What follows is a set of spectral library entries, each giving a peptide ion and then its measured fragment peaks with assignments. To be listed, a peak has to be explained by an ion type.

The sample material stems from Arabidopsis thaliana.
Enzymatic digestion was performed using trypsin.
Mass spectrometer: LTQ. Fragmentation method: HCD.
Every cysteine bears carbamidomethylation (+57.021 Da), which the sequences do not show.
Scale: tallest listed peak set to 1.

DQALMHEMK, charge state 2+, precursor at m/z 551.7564
• 101.071 → 0.22 = imm(Q);
• 102.055 → 0.13 = imm(E);
• 104.053 → 0.11 = imm(M);
• 110.071 → 0.48 = imm(H);
• 129.102 → 0.57 = y1-H2O;
• 130.086 → 0.34 = y1-NH3;
• 147.113 → 0.62 = y1;
• 216.098 → 0.11 = a2;
• 226.082 → 0.16 = b2-H2O;
• 227.066 → 0.30 = b2-NH3;
• 244.093 → 1.00 = b2;
• 278.153 → 0.24 = y2;
• 298.102 → 0.11 = b3-NH3;
• 315.129 → 0.52 = b3;
• 389.186 → 0.12 = y3-H2O;
• 398.148 → 0.21 = internal MHE;
• 407.195 → 0.14 = y3;
• 485.235 → 0.10 = y8-H2O 2+;
• 485.729 → 0.22 = y8-NH3 2+;
• 511.231 → 0.09 = internal LMHE;
• 544.253 → 0.31 = y4;
• 675.293 → 0.37 = y5;
• 788.379 → 0.27 = y6;
• 825.355 → 0.10 = b7;
• 859.414 → 0.59 = y7
Estimated probability: 99%

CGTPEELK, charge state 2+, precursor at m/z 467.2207
• 102.055 → 0.33 = imm(E);
• 129.102 → 0.68 = y1-H2O;
• 130.086 → 0.45 = y1-NH3;
• 133.043 → 0.62 = a1;
• 147.113 → 0.91 = y1;
• 190.064 → 0.20 = a2;
• 218.059 → 0.62 = b2;
• 260.196 → 0.45 = y2;
• 301.095 → 0.13 = b3-H2O;
• 308.168 → 0.20 = y5 2+;
• 319.107 → 0.75 = b3;
• 349.688 → 0.13 = y6-H2O 2+;
• 371.228 → 0.17 = y3-H2O;
• 389.237 → 0.14 = y3;
• 458.218 → 0.37 = parent-H2O 2+;
• 518.282 → 0.14 = y4;
• 615.335 → 1.00 = y5;
• 656.236 → 0.16 = b6-H2O;
• 716.381 → 0.23 = y6;
• 773.405 → 0.24 = y7
Estimated probability: 99%

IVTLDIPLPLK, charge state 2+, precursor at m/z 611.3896
• 129.102 → 0.06 = y1-H2O;
• 130.086 → 0.05 = y1-NH3;
• 147.113 → 0.11 = y1;
• 185.164 → 1.00 = a2;
• 213.159 → 0.48 = b2;
• 296.196 → 0.13 = b3-H2O;
• 314.207 → 0.15 = b3;
• 326.168 → 0.04 = internal DIP;
• 330.165 → 0.20 = internal TLD;
• 339.239 → 0.03 = y3-H2O;
• 342.202 → 0.03 = internal LDI;
• 357.248 → 0.58 = y3;
• 443.249 → 0.06 = internal TLDI;
• 446.282 → 0.06 = y8-NH3 2+;
• 470.332 → 0.03 = y4;
• 545.848 → 0.03 = y10-H2O 2+;
• 567.385 → 0.43 = y5;
• 680.470 → 0.14 = y6;
• 795.496 → 0.27 = y7;
• 908.581 → 0.11 = y8;
• 1009.629 → 0.48 = y9;
• 1108.694 → 0.04 = y10
Estimated probability: 90%

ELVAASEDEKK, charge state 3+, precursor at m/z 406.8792
• 101.107 → 0.05 = imm(K);
• 102.055 → 0.14 = a1;
• 129.102 → 1.00 = y1-H2O;
• 130.086 → 0.18 = y1-NH3;
• 147.113 → 0.53 = y1;
• 212.103 → 0.06 = internal AAS-H2O;
• 215.139 → 0.38 = a2;
• 225.123 → 0.16 = b2-H2O;
• 230.112 → 0.07 = internal AAS;
• 242.149 → 0.09 = internal VAA;
• 243.133 → 0.09 = b2;
• 275.207 → 0.19 = y2;
• 324.191 → 0.12 = b3-H2O;
• 359.171 → 0.04 = y6-H2O 2+;
• 368.178 → 0.33 = y6 2+;
• 394.690 → 0.06 = y7-H2O 2+;
• 403.697 → 0.32 = y7 2+;
• 404.248 → 0.05 = y3;
• 430.210 → 0.05 = y8-H2O 2+;
• 439.215 → 0.27 = y8 2+;
• 461.150 → 0.04 = internal SEDE;
• 488.749 → 0.05 = y9 2+;
• 519.276 → 0.16 = y4;
• 630.308 → 0.05 = y5-H2O;
• 648.319 → 0.17 = y5;
• 735.351 → 0.48 = y6;
• 806.388 → 0.25 = y7;
• 877.426 → 0.16 = y8
Estimated probability: 99%

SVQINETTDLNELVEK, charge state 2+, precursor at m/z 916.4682
• 101.071 → 0.46 = imm(Q);
• 129.102 → 0.05 = y1-H2O;
• 130.086 → 0.04 = y1-NH3;
• 147.113 → 0.09 = y1;
• 159.113 → 0.42 = a2;
• 187.108 → 0.41 = b2;
• 213.159 → 0.02 = internal LV;
• 214.155 → 0.18 = internal QI-CO;
• 226.082 → 0.03 = internal NE-H2O;
• 228.134 → 0.09 = internal VQ;
• 229.117 → 0.02 = internal DL;
• 242.149 → 0.11 = internal QI;
• 244.092 → 0.08 = internal NE;
• 258.145 → 0.11 = y2-H2O;
• 276.155 → 0.15 = y2;
• 287.171 → 0.02 = a3;
• 297.154 → 0.04 = b3-H2O;
• 315.166 → 1.00 = b3;
• 339.165 → 0.08 = internal INE-H2O;
• 345.141 → 0.02 = internal NET;
• 356.193 → 0.06 = internal QIN;
• 357.176 → 0.07 = internal INE;
• 375.223 → 0.14 = y3;
• 400.255 → 0.04 = a4;
• 410.240 → 0.02 = b4-H2O;
• 428.250 → 0.10 = b4;
• 485.235 → 0.03 = internal QINE;
• 488.307 → 0.11 = y4;
• 525.265 → 0.03 = b5-NH3;
• 542.292 → 0.02 = b5;
• 617.351 → 0.06 = y5;
• 671.334 → 0.05 = b6;
• 731.392 → 0.10 = y6;
• 814.413 → 0.09 = y14-H2O 2+;
• 844.479 → 0.09 = y7;
• 959.505 → 0.10 = y8;
• 1060.551 → 0.15 = y9;
• 1144.573 → 0.02 = y10-NH3;
• 1161.597 → 0.23 = y10;
• 1272.630 → 0.03 = y11-H2O;
• 1290.642 → 0.11 = y11;
• 1386.684 → 0.02 = y12-H2O;
• 1387.665 → 0.05 = y12-NH3;
• 1404.682 → 0.28 = y12;
• 1517.769 → 0.12 = y13
Estimated probability: 99%

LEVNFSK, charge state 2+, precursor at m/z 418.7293
• 102.055 → 0.30 = imm(E);
• 120.081 → 0.77 = imm(F);
• 129.102 → 0.74 = y1-H2O;
• 130.086 → 0.30 = y1-NH3;
• 147.113 → 0.63 = y1;
• 215.139 → 1.00 = a2;
• 216.136 → 0.10 = y2-H2O;
• 234.145 → 0.30 = y2;
• 243.133 → 0.45 = b2;
• 325.148 → 0.09 = internal EVN-H2O;
• 343.158 → 0.07 = internal EVN;
• 361.189 → 0.11 = internal VNF;
• 381.217 → 0.19 = y3;
• 495.254 → 0.22 = y4;
• 594.324 → 0.67 = y5;
• 705.358 → 0.13 = y6-H2O;
• 723.367 → 0.41 = y6
Estimated probability: 98%